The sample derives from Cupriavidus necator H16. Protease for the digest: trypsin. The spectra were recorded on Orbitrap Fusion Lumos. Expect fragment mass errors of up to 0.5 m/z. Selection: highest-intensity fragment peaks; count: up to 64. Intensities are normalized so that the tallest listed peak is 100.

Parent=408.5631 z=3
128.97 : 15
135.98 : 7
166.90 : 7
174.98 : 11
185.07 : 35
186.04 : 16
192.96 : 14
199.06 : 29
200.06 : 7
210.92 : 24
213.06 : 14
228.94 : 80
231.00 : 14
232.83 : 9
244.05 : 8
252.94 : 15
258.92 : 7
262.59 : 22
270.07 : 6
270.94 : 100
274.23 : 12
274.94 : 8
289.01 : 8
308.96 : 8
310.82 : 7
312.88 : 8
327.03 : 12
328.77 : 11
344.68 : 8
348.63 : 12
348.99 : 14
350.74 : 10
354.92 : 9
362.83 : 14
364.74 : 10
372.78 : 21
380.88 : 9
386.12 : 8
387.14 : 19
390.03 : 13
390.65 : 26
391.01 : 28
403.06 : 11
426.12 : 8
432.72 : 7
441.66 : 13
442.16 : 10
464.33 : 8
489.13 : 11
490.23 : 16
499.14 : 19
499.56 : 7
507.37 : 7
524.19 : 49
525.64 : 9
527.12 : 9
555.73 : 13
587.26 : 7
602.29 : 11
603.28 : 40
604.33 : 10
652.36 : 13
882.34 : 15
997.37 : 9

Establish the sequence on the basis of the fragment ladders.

The neutral mass is 1222.667 Da for the 3+ precursor at m/z 408.5631.

y series (read from the C-terminus; start 19.018, water plus a proton):
y1 174.98: +155.96 = R
y2 274.23: +99.25 = V
y3 387.14: +112.91 = L/I
y4 524.19: +137.05 = H
y5 652.36: +128.17 = K/Q
y7 882.34: +229.98 = possibly D + D, or E + T, or M + V
y8 997.37: +115.03 = D
End of the y ladder to MH+: 226.30 = possibly E + P, or L/I + L/I

Combined: <gap 226.30>D<gap 229.98>(K/Q)HLVR. These steps give only the mass of each gap. I and L are not distinguished.

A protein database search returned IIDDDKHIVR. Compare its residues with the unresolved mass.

II weighs 226.168, for the gap of 226.30.
DD weighs 230.054, for the gap of 229.98.
Peptide mass: 1222.667 Da (calculated).

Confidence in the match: 0.99
Peak assignments:
| m/z | ion |
|---|---|
| 174.98 | y1 |
| 274.23 | y2 |
| 387.14 | y3 |
| 524.19 | y4 |
| 262.59 | y4^2+ |
| 652.36 | y5 |
| 882.34 | y7 |
| 441.66 | y7^2+ |
| 997.37 | y8 |
| 499.14 | y8^2+ |
| 555.73 | y9^2+ |
| 228.94 | b4^2+ |
| 525.64 | b9^2+ |
| 432.72 | y7-H2O^2+ |
| 199.06 | a2 |
| 350.74 | b6^2+ or b9^3+ |